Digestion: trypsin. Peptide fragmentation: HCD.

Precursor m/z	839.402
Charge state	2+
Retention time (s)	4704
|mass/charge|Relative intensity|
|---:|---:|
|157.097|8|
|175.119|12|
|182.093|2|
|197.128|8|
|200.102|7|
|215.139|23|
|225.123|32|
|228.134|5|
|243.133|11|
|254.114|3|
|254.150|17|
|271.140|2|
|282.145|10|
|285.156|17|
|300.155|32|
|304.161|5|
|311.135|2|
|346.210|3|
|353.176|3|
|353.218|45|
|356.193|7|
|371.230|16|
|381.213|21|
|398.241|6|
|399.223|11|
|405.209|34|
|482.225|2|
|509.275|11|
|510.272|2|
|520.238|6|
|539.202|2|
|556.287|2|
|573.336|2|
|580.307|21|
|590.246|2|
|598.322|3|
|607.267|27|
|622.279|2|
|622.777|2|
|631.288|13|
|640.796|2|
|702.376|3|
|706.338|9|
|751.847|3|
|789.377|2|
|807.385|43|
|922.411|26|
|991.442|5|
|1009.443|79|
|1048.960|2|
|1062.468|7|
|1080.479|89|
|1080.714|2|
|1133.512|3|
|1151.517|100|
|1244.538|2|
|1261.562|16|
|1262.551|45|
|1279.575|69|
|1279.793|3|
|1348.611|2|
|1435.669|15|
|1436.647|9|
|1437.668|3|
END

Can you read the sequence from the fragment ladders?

From precursor m/z 839.402 and charge 2+, the neutral mass comes to 1676.789 Da.

Reading from the C-terminal end, the y series starts at water plus a proton (19.018):
y1 175.119: +156.101 = R
y2 304.161: +129.042 = E
y3 405.209: +101.048 = T
y4 520.238: +115.029 = D
y5 607.267: +87.029 = S
y6 706.338: +99.071 = V
y7 807.385: +101.047 = T
y8 922.411: +115.026 = D
y9 1009.443: +87.032 = S
y10 1080.479: +71.036 = A
y11 1151.517: +71.038 = A
y12 1279.575: +128.058 = Q
y(n) 1435.669: +156.094 = a gap (could be R, or G + V, in either order)
Difference between MH+ and the last y ion: 242.13 = a gap (could be E + L/I, or K + N, in either order)

b series read N-terminus first; origin at a proton (1.007):
b2 243.133: +242.126 = a gap (could be E + L/I, or K + N, in either order)
b3 300.155: +57.022 = G
b4 399.223: +99.068 = V
b6 598.322: +199.099 = a gap (could be A + Q, in either order)

Result: [gap 242.126]GVQAASDTVSDTER, incomplete where a mass is shown.

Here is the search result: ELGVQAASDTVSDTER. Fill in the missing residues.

242.126: EL, 242.127 by calculation
Total: 1676.785 Da calculated, 1676.789 Da from the precursor.

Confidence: 99%
What each peak is: 157.097 internal GV, 175.119 y1, 200.102 internal QA, 215.139 a2, 225.123 b2-H2O, 228.134 internal VQ, 243.133 b2, 271.140 internal QAA, 282.145 b3-H2O, 285.156 internal GVQ, 300.155 b3, 304.161 y2, 356.193 internal GVQA, 371.230 a4, 381.213 b4-H2O, 398.241 internal LGVQ, 399.223 b4, 405.209 y3, 509.275 b5-H2O, 520.238 y4, 580.307 b6-H2O, 590.246 y5-NH3, 598.322 b6, 607.267 y5, 631.288 y12-H2O^2, 706.338 y6, 789.377 y7-H2O, 807.385 y7, 922.411 y8, 1009.443 y9, 1062.468 y10-H2O, 1080.479 y10, 1133.512 y11-H2O, 1151.517 y11, 1261.562 y12-H2O, 1262.551 y12-NH3, 1279.575 y12, 1435.669 y14